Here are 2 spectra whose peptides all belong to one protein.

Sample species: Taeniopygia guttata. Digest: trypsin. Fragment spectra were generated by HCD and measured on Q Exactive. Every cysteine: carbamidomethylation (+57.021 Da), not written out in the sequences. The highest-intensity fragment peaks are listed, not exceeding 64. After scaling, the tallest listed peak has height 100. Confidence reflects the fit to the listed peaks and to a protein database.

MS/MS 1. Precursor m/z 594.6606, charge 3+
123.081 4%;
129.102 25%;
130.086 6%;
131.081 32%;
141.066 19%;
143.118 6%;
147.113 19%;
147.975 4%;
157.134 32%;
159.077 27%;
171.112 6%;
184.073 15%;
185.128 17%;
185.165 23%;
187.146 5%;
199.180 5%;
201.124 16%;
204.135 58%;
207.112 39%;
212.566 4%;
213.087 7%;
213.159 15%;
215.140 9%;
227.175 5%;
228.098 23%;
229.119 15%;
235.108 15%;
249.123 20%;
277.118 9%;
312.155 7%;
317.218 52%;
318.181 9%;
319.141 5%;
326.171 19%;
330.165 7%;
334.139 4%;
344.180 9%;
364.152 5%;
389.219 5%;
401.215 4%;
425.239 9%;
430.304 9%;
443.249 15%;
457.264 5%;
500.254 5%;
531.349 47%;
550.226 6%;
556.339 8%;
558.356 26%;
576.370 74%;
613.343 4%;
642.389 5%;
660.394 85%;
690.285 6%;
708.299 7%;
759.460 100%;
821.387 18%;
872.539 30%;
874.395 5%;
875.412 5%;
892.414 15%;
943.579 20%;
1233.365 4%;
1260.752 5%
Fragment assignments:
129.10: y1-H2O
130.09: y1-NH3
131.08: a2
141.07: b2-H2O
143.12: int. GL-CO
147.11: y1
157.13: int. LA-CO
159.08: b2
171.11: int. GL
185.13: int. LA
185.17: int. IV-CO
187.15: int. TL-CO
199.18: int. LL-CO
201.12: int. VE-CO
204.14: y2
207.11: int. SF-CO
213.16: int. IV
215.14: int. TL
227.18: int. LL
228.10: b3-H2O
229.12: int. VE
235.11: int. SF
249.12: int. FE-CO
277.12: int. FE
312.16: int. VET-H2O
317.22: y3
318.18: int. FGL
326.17: int. ETL-H2O
330.17: int. VET
334.14: int. EFG
344.18: int. ETL
364.15: int. SFE
389.22: int. FGLA
430.30: y4
443.25: int. IVET
457.26: int. ETLL
531.35: y5
642.39: y6-H2O
660.39: y6
708.30: b7-H2O
759.46: y7
821.39: b8-H2O
872.54: y8
892.41: b9-H2O
943.58: y9
1260.75: y12
Top candidate: GTSFEFGLAIVETLLGK
Confidence: almost certain, 99%
Runners-up: nothing close

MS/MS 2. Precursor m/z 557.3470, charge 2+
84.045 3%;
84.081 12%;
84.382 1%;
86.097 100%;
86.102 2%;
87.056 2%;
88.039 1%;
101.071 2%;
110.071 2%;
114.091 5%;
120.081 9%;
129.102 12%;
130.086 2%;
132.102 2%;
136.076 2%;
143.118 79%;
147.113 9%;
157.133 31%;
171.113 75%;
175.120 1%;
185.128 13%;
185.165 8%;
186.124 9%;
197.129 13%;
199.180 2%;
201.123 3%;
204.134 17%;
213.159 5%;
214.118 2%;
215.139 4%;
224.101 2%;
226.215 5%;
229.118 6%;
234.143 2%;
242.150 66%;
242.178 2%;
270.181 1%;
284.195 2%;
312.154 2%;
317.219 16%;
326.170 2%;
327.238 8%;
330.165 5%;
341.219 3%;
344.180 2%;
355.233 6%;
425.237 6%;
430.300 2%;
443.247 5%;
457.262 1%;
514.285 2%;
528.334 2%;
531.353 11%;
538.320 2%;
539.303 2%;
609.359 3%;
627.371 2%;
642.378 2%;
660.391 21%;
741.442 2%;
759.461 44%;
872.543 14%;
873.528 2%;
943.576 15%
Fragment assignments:
84.05: E-H2O immonium
84.08: K-NH3 immonium
86.10: L/I immonium
129.10: y1-H2O
130.09: y1-NH3
143.12: a2
147.11: y1
157.13: int. LA-CO
171.11: b2
185.13: int. LA
185.17: int. IV-CO
186.12: y2-H2O
197.13: int. TL-H2O
201.12: int. VE-CO
204.13: y2
213.16: int. IV
215.14: int. TL
229.12: int. VE
242.15: b3
284.20: int. AIV
312.15: int. VET-H2O
317.22: y3
326.17: int. ETL-H2O
327.24: a4
330.17: int. VET
344.18: int. ETL
355.23: b4
430.30: y4
443.25: int. IVET
457.26: int. ETLL
531.35: y5
642.38: y6-H2O
660.39: y6
741.44: y7-H2O
759.46: y7
872.54: y8
943.58: y9
Top candidate: GLAIVETLLGK
Confidence: almost certain, 99%
Runners-up: nothing close

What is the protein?
protein deglycase (PARK7, H0YWD3).

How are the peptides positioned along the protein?
GTSFEFGLAIVETLLGK (197-213), GLAIVETLLGK (203-213).

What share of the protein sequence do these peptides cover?
They cover 7% of the protein, 17 of its 233 residues.